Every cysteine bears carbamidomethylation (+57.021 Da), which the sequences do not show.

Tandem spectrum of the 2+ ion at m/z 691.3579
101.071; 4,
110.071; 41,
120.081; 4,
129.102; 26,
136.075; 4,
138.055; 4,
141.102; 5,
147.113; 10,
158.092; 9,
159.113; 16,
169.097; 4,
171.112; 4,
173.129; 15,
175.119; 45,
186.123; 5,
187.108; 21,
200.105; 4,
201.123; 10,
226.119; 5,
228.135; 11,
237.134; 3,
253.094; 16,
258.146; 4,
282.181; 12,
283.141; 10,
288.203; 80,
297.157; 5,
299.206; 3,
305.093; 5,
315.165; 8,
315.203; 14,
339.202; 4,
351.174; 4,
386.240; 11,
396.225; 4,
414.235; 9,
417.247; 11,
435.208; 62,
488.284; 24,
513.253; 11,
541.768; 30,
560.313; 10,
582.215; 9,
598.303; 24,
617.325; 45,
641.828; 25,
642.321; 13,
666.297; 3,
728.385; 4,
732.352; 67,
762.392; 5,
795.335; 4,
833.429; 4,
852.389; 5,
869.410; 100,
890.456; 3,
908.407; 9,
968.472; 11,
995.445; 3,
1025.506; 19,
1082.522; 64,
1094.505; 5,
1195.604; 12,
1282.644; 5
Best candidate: VSLGGVHDEAEIR
Match confidence: 99%
Also possible: nothing close
Mods: none
Molecular formula: C58H96N18O21
Calculated mass: 1380.6997 Da
Mass error: +1.1 ppm
Bonds covered: 12 of 12
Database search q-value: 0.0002
Precursor neutral mass: 1380.701 Da
Order not fixed by the main ion series: none
What each peak is:
imm H 110.07
y1-NH3 158.09
a2 159.11
b2-H2O 169.10
internal-LG 171.11
internal-SL-CO 173.13
y1 175.12
b2 187.11
internal-SL 201.12
internal-LGG 228.14
internal-VH 237.13
internal-HD 253.09
internal-SLG 258.15
b3-H2O 282.18
y2 288.20
internal-SLGG 315.17
b4-H2O 339.20
a5 386.24
b5-H2O 396.23
b5 414.24
y3 417.25
y7^2 435.21
y4 488.28
y9^2 513.25
y10^2 541.77
y11^2 598.30
y5 617.33
y12^2 641.83
y6 732.35
y7-NH3 852.39
y7 869.41
y8 968.47
y9 1025.51
y10 1082.52
b11 1094.51
y11 1195.60
y12 1282.64

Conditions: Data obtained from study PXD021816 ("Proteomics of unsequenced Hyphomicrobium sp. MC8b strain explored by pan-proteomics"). Organism of origin: Hyphomicrobium sp. MC8b. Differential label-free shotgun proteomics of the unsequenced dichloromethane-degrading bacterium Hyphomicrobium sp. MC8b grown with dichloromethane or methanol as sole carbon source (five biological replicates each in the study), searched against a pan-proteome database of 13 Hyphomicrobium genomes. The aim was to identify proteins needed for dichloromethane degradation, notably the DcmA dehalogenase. Recorded for this sample: strain: MC8b; material: cells; medium: mineral minimal medium; time: exponential phase; genome: PRJEB40967. The proteins were cleaved with trypsin. Acquisition instrument: Q Exactive HF.